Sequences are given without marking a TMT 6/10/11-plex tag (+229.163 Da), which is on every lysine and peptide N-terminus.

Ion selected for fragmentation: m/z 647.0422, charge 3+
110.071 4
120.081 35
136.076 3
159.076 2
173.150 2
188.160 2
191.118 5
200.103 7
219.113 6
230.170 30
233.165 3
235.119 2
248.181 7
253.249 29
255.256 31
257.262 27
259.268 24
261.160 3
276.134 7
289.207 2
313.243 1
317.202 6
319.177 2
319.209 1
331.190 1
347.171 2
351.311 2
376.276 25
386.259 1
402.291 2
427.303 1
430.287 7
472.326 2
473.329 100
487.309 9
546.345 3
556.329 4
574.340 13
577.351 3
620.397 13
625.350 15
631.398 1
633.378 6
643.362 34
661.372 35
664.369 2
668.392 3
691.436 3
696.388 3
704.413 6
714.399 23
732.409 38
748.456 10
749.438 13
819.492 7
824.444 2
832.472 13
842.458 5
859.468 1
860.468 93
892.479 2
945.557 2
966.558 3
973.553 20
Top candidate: SLGSSAQIFAGAFPK
ID confidence: 0.99
Modifications: only the fixed ones | Formula: C84[13C]8H145N19[15N]2O24 | Precursor error: +3.5 ppm | Matched intensity: 76% | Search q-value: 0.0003 | Taxon: Pisum sativum | Measured neutral mass: 1938.105 Da | Order not shown by the fragments: none
Fragment ions: y2 = 473.329, b7 = 860.468, b6 = 732.409, b5 = 661.372, imm. F = 120.081, b5-H2O = 643.362, cleaved tag = 230.170, y1 = 376.276, b6-H2O = 714.399, b8 = 973.553, y3 = 620.397, a7 = 832.472, b4 = 574.340, y5 = 748.456, b3 = 487.309, int(AQ) = 200.103, int(FAG) = 276.134, b2 = 430.287, y6 = 819.492, b1 = 317.202, a6 = 704.413, a5 = 633.378, int(FA) = 219.113, b7-H2O = 842.458, int(FA-CO) = 191.118, b4-H2O = 556.329, y4 = 691.436, a4 = 546.345, int(IF-CO) = 233.165, int(IF) = 261.160, y7 = 966.558, a8 = 945.557, int(SA) = 159.076, a2 = 402.291, a1 = 289.207, int(FAGA) = 347.171

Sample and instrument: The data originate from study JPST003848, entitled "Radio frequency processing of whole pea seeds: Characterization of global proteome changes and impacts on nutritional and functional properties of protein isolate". Sampled organism(s): Lathyrus oleraceus subsp. oleraceus. The sample: material: seed protein isolate. Digestion protease: trypsin. The instrument in this experiment was Q Exactive.